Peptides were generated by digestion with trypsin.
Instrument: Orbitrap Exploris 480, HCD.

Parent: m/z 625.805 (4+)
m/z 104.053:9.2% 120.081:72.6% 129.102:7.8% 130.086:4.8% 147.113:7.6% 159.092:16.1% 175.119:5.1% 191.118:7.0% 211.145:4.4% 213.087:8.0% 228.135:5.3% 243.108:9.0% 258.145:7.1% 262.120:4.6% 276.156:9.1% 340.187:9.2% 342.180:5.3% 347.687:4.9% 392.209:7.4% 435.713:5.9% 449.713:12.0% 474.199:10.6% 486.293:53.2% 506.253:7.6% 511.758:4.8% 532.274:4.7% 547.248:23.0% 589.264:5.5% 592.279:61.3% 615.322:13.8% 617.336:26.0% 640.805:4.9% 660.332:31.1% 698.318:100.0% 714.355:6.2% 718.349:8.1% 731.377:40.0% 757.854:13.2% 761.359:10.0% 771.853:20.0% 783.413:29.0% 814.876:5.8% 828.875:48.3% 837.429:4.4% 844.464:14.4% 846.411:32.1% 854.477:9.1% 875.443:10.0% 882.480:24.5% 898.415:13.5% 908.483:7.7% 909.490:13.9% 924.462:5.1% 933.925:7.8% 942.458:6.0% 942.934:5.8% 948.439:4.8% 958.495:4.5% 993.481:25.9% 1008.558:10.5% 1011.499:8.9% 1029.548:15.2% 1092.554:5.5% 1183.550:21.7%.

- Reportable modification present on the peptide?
  Nope.

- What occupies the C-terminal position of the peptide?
  Lysine, i.e. K.

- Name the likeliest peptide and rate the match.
  AFADRAEHLGDPDFNLNMPLEK (prob. 0.99)

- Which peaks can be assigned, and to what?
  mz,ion
698.318,b13²⁺
120.081,imm F
592.279,b11²⁺
486.293,y4
828.875,b15²⁺
731.377,y6
617.336,y5
1183.550,b11
771.853,b14²⁺
844.464,y7
898.415,b8
449.713,b8²⁺
474.199,int. PDFN
761.359,b7
104.053,imm M
340.187,int. PLE
276.156,y2
1011.499,b9
213.087,int. DP
129.102,y1-H2O
933.925,b17-NH3²⁺
506.253,b9²⁺
147.113,y1
258.145,y2-H2O
191.118,a2
714.355,y6-NH3
342.180,int. NLN
228.135,int. NL
640.805,b12²⁺
130.086,y1-NH3
262.120,int. FN
958.495,y8
211.145,int. PL

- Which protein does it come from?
  Glutathione hydrolase proenzyme (Celly_1759, F0RBG1, Cellulophaga lytica), residues 308 to 329.

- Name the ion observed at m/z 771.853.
  The ion b14²⁺ accounts for m/z 771.853: the first 14 residues (AFADRAEHLGDPDF), charge 2+.

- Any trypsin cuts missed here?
  It contains 1, located after R5.